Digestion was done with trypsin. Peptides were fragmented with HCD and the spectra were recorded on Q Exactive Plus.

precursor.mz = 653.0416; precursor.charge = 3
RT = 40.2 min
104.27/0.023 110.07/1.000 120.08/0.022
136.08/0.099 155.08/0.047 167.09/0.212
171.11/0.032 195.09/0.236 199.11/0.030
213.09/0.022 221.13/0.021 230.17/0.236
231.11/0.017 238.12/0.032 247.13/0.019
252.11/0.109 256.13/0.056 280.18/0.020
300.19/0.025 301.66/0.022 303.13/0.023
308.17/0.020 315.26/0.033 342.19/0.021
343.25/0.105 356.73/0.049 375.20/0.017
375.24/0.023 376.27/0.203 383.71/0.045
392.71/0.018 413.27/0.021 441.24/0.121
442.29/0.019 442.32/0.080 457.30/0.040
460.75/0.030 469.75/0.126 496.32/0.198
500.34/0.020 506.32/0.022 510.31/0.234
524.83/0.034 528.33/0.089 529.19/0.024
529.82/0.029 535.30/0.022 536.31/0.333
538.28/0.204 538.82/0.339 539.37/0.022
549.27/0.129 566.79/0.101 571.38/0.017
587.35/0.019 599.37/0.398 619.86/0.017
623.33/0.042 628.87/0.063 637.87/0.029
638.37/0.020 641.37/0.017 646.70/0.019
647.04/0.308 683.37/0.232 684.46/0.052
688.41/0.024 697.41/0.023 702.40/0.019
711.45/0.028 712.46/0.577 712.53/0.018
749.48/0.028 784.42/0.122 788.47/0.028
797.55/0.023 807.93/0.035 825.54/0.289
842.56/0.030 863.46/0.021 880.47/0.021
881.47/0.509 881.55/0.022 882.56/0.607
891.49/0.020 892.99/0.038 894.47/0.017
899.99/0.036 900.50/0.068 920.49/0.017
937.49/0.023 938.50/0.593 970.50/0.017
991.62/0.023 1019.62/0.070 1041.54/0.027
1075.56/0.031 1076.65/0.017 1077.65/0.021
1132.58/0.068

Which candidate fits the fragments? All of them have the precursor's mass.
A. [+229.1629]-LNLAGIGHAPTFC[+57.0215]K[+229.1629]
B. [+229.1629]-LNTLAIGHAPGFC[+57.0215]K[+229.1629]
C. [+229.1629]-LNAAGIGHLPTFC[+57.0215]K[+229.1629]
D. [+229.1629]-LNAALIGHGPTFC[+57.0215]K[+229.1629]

D, i.e. [+229.1629]-LNAALIGHGPTFC[+57.0215]K[+229.1629]. The b and y ions that match come to 15 for A, 8 for B, 17 for C and 29 for D.

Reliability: 99%
Ions assigned:
376.27  y1
536.31  y2
683.37  y3
342.19  y3^2+
784.42  y4
392.71  y4^2+
881.47  y5
441.24  y5^2+
938.50  y6
469.75  y6^2+
1075.56  y7
538.28  y7^2+
1132.58  y8
566.79  y8^2+
623.33  y9^2+
807.93  y13^2+
343.25  b1
457.30  b2
528.33  b3
599.37  b4
712.46  b5
825.54  b6
882.56  b7
1019.62  b8
510.31  b8^2+
1076.65  b9
538.82  b9^2+
587.35  b10^2+
637.87  b11^2+
383.71  y4-H2O^2+
863.46  y5-H2O
460.75  y6-H2O^2+
529.82  b9-H2O^2+
628.87  b11-H2O^2+
702.40  b12-H2O^2+
315.26  a1
500.34  a3
571.38  a4
684.46  a5
797.55  a6
991.62  a8
647.04  p-H2O^3+
155.08  int GP
167.09  int GH-CO
171.11  int IG
195.09  int GH
199.11  int PT
238.12  int GPT-H2O
252.11  int GHG
256.13  int GPT
308.17  int IGH
110.07  Imm-H
120.08  Imm-F
230.17  whole tag
1077.65  b9 isotope